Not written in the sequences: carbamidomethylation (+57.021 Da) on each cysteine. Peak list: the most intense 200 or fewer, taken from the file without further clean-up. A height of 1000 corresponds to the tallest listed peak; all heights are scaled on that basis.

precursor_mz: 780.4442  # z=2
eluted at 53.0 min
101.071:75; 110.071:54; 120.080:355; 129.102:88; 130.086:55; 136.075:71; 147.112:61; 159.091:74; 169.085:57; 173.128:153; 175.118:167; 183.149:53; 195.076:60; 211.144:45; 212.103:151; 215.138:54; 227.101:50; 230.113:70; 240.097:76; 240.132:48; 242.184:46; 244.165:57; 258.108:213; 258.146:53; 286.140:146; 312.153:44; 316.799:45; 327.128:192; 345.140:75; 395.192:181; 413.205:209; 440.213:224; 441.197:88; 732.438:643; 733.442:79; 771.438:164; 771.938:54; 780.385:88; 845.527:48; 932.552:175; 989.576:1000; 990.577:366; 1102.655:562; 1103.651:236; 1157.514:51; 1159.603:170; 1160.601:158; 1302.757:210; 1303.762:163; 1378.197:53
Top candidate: QESILGSIPLLSFR
Est. probability: 99%
Modifications: none
Formula: C71H118N18O21
Calculated monoisotopic mass: 1558.8719 Da
Precursor error: +1.3 ppm
Share of listed intensity explained: 71%
Protein's organism: Mus musculus
Neutral mass: 1558.874 Da
Fragment ions: y9 at 989.576 | y6 at 732.438 | y10 at 1102.655 | y9 isotope at 990.577 | imm F at 120.080 | y10 isotope at 1103.651 | b4-18 at 440.213 | b2 at 258.108 | y12 at 1302.757 | b3-18 at 327.128 | y8 at 932.552 | y1 at 175.118 | precursor-18^2+ at 771.438 | y12 isotope at 1303.762 | b4-17 at 441.197 | y6 isotope at 733.442 | b2-18 at 240.097 | b3 at 345.140 | a1 at 101.071 | a2 at 230.113 | precursor-18^2+ isotope at 771.938 | int(LGS) at 258.146 | int(IP-28) at 183.149 | y7 at 845.527 | int(LGS-18) at 240.132 | int(IP) at 211.144

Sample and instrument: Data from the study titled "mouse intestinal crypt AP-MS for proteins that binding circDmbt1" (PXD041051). The sample material stems from Mus musculus. Sample conditions: material: intestinal crypt protein extract; treatment: circDmbt1 RNA probe pull-down; extract: biotin RNA probe pull-down eluate. Peptides were produced with trypsin as the protease. For these measurements the instrument was Q Exactive and fragmentation was done by HCD.